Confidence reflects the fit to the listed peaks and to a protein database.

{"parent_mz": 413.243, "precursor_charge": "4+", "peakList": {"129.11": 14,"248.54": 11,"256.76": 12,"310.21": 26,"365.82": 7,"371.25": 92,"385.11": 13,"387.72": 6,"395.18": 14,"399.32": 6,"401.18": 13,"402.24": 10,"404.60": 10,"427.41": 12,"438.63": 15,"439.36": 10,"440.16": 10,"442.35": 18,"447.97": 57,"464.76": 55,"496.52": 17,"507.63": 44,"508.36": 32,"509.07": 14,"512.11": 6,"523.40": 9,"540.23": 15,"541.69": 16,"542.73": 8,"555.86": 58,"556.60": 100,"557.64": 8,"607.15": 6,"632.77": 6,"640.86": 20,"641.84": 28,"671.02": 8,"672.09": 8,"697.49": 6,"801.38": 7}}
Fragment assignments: {"371.25": "y9+++", "555.86": "y9++", "447.97": "b12+++", "507.63": "y8++", "508.36": "y13+++", "310.21": "y2", "640.86": "y11++", "540.23": "b5", "438.63": "y7++", "129.11": "y1-H2O", "427.41": "b4", "439.36": "y3", "523.40": "b5-NH3", "671.02": "b12++", "387.72": "b7++"}
ID: KIQGIPHLRPAEYK, secure
PTMs: none | Cleavages seen: 8 of 13 | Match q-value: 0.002 | Order not shown by the fragments: I2-Q3, L8-A11, Y13-K14

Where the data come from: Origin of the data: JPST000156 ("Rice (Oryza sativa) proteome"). Derived from Oryza sativa. Shotgun proteogenomics of undifferentiated cultured rice cells to build a proteome database that maps peptides to the rice genome and finds novel gene features. Tryptic digests were analysed unfractionated or after strong cation exchange or isoelectric focusing fractionation. Tryptic digests of cultured rice cell proteins, optionally fractionated by SCX or IEF; nanoLC-MS/MS on an LTQ Orbitrap hybrid ion trap-orbitrap. Experimental condition: material: undifferentiated cultured cells; extract: tryptic digest. Peptides were produced with trypsin as the protease. The data come from LTQ Orbitrap. Expect fragment mass errors of up to 0.5 m/z.